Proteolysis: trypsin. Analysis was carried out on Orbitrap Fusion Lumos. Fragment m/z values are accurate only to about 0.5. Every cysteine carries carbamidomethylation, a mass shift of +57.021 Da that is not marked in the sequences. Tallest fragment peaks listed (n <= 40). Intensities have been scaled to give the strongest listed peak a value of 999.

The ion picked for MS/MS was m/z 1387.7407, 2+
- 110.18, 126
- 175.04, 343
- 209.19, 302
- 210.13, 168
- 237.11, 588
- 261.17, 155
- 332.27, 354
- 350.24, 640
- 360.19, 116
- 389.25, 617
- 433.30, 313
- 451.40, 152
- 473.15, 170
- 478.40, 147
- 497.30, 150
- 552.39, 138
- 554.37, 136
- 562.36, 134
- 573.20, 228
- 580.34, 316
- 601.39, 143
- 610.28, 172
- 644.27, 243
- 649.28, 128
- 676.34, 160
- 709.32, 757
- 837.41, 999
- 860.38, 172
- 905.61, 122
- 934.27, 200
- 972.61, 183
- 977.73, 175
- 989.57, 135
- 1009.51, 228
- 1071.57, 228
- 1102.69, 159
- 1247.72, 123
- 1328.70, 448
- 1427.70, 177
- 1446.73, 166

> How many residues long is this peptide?
Residue count: 24.

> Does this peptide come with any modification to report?
Nope.

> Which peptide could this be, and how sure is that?
HVITEEKPHYIVPEIEAIATDTLR (0.99)

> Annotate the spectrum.
b7	837.41
b6	709.32
b3	350.24
y3	389.25
b2	237.11
y12	1328.70
b3-H2O	332.27
y1	175.04
b5	580.34
b4-H2O	433.30
a2	209.19
b9	1071.57
y13	1427.70
y8	860.38
b12	1446.73
y6	676.34
y10	1102.69
b4	451.40
a5	552.39
y9	989.57
b5-H2O	562.36

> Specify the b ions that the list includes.
b2, b3, b4, b5, b6, b7, b9 and b12.